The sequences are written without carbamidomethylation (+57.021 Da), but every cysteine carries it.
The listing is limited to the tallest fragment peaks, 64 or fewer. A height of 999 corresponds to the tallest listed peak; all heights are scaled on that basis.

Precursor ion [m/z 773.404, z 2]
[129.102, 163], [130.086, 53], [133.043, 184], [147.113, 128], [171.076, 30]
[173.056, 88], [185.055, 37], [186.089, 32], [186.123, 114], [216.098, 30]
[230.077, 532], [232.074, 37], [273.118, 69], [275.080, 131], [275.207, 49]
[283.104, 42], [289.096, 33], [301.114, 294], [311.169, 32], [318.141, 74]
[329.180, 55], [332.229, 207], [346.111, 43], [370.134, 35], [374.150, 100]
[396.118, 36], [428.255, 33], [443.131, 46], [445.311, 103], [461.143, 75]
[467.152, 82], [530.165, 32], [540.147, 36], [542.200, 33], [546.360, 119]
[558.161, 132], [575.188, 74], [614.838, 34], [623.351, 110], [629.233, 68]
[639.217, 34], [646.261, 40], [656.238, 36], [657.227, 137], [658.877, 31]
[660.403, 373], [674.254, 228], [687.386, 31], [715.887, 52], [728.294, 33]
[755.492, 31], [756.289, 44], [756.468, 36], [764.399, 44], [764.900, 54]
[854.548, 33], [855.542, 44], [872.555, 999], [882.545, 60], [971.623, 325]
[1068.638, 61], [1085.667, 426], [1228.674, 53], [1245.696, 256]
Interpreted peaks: {"129.102": "y1-18", "130.086": "y1-17", "133.043": "imm. C(cam)", "147.113": "y1", "173.056": "b2", "186.089": "int. GGA", "186.123": "int. GK", "216.098": "int. NT", "230.077": "b3", "232.074": "int. AC", "273.118": "a4", "275.080": "int. CN", "275.207": "y2", "283.104": "b4-18", "289.096": "int. GAC", "301.114": "b4", "311.169": "int. INT-18", "329.180": "int. INT", "332.229": "y3", "374.150": "int. CNV", "443.131": "b5-18", "445.311": "y4", "461.143": "b5", "546.360": "y5", "558.161": "b6-17", "575.188": "b6", "614.838": "y11-17(2+)", "623.351": "y11(2+)", "646.261": "a7", "656.238": "b7-18", "657.227": "b7-17", "660.403": "y6", "674.254": "b7", "687.386": "y13(2+)", "715.887": "y14(2+)", "764.399": "precursor-18(2+)", "764.900": "precursor-18(2+)+i", "854.548": "y8-18", "872.555": "y8", "971.623": "y9", "1068.638": "y10-17", "1085.667": "y10", "1228.674": "y11-17", "1245.696": "y11"}
Peptide matches:
1. N[+0.9840]GGACNVVINTLGKK (very high)
Modified residues: deamidation on N1
Formula: C64H112N20O22S
Calculated mass: 1544.7981 Da
Share of listed intensity explained: 88%
Backbone bonds with an ion: 13 of 14
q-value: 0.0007
Residues whose order the peaks leave open: V8-I9

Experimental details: Digested with trypsin. MS instrument: Orbitrap Exploris 480.